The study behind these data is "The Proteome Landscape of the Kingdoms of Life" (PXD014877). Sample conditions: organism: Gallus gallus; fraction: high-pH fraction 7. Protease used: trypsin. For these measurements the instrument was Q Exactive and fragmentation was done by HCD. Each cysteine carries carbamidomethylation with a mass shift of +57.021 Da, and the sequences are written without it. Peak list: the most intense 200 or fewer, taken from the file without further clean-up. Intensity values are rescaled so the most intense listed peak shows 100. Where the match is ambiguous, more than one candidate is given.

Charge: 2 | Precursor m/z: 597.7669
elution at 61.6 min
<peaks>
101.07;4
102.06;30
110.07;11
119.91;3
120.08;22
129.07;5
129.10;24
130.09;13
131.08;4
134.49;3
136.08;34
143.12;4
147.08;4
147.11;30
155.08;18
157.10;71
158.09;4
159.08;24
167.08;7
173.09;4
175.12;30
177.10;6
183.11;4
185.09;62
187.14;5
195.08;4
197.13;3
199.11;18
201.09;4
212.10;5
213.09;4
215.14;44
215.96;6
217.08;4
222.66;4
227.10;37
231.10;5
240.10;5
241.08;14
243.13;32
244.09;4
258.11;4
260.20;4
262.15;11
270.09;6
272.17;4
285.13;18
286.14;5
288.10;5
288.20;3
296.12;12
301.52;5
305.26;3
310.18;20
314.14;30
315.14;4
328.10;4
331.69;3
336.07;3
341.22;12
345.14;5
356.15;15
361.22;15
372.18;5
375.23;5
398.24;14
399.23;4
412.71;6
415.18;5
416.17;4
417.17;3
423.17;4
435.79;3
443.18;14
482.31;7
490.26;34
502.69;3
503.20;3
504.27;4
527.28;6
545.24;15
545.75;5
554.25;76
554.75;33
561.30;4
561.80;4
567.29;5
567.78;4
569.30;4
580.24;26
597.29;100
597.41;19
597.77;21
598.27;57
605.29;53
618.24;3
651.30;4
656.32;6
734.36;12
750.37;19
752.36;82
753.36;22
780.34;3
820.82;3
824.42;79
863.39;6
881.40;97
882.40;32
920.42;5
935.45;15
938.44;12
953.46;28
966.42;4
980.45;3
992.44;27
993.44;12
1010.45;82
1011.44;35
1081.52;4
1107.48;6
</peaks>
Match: SPEEFDEVSR (near certain)
Monoisotopic mass: 1193.5200 Da | Error: -0.7 ppm | Intensity explained: 52% | Backbone bonds with an ion: 9 of 9 | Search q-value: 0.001 | Measured neutral mass: 1193.519 Da | Residues the ladder does not order: none
Ion assignments: 175.12 -> y1; 262.15 -> y2; 361.22 -> y3; 490.26 -> y4; 605.29 -> y5; 752.36 -> y6; 881.40 -> y7; 1010.45 -> y8; 554.25 -> y9^2; 185.09 -> b2; 314.14 -> b3; 443.18 -> b4; 158.09 -> y1-17; 863.39 -> y7-18; 992.44 -> y8-18; 545.24 -> y9-18^2; 167.08 -> b2-18; 296.12 -> b3-18; 157.10 -> a2; 415.18 -> a4; 597.77 -> parent^2; 199.11 -> internal PE-28; 227.10 -> internal PE; 356.15 -> internal PEE; 618.24 -> internal PEEFD; 102.06 -> E immonium; 120.08 -> F immonium; 315.14 -> b3 iso1; 545.75 -> y9-18^2 iso1; 554.75 -> y9^2 iso1; 753.36 -> y6 iso1; 882.40 -> y7 iso1; 993.44 -> y8-18 iso1; 1011.44 -> y8 iso1